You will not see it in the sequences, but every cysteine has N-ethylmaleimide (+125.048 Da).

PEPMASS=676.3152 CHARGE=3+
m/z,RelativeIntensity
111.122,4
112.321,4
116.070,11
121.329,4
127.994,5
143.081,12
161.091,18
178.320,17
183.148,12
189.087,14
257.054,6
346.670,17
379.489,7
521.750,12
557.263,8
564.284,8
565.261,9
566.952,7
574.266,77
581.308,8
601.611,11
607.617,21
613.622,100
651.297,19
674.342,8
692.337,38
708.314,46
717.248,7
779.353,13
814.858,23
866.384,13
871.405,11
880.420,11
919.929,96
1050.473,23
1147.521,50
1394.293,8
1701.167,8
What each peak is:
  161.091 y3 2+
  651.297 y7
  708.314 y8
  779.353 y9
  866.384 y10
  1050.473 y12
  1147.521 y13
  574.266 y13 2+
  814.858 y17 2+
  871.405 y18 2+
  919.929 y19 2+
  613.622 y19 3+
  189.087 b2
  880.420 b8
  565.261 y13-H2O 2+
  692.337 int. PLESHQ
Candidate peptides:
1. STPLESHQPPSSAGGSADSSK	secure
PTMs: none
Monoisotopic mass: 2025.9239 Da
Error: -0.1 ppm
Bonds covered: 10 of 20
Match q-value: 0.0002
Order not fixed by the main ion series: S1-T2, E5-Q8, P10-S11, G15-D18, S19-K21

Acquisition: Species listed for the study: Yarrowia lipolytica and Rhodotorula toruloides. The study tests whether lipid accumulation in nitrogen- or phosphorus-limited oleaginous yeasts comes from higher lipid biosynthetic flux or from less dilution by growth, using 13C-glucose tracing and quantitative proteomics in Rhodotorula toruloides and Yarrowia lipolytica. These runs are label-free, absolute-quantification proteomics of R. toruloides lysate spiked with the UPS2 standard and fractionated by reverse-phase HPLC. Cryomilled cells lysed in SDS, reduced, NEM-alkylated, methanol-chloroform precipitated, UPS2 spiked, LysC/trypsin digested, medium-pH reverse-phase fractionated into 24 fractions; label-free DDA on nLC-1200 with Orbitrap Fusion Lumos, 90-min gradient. Sample conditions: strain: IFO0880; material: cells; method: label-free data-dependent acquisition, Orbitrap Fusion Lumos. The peptides result from digestion with trypsin. Fragment ions were generated by HCD.